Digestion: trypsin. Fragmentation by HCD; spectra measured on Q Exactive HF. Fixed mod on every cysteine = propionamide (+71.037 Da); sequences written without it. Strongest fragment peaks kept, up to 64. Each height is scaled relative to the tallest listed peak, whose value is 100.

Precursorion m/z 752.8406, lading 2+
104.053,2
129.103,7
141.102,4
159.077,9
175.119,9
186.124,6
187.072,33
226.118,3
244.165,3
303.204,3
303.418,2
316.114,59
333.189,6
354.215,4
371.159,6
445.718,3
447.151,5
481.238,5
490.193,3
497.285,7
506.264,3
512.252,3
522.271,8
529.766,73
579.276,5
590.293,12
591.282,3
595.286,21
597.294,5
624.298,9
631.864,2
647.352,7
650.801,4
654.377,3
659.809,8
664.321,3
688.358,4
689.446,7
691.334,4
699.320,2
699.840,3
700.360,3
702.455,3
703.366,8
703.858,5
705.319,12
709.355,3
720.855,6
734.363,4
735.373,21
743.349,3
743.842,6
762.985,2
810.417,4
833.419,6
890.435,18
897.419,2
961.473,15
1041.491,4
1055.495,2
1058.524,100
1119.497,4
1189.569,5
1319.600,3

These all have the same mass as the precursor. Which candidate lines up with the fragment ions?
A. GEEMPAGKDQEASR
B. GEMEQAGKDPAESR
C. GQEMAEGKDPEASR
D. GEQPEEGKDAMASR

Select A (GEEMPAGKDQEASR).

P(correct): 99%
Matched peaks: 104.053: Imm-M, 159.077: a2+, 175.119: y1+, 186.124: GK internal, 187.072: b2+, 226.118: PAG internal, 316.114: b3+, 333.189: y3+, 354.215: PAGK internal, 445.718: y8++, 447.151: b4+, 481.238: y9++, 529.766: y10++, 590.293: y5+, 595.286: y11++, 650.801: y12-H2O++, 659.809: y12++, 705.319: y6+, 833.419: y7+, 890.435: y8+, 961.473: y9+, 1041.491: y10-NH3+, 1058.524: y10+, 1189.569: y11+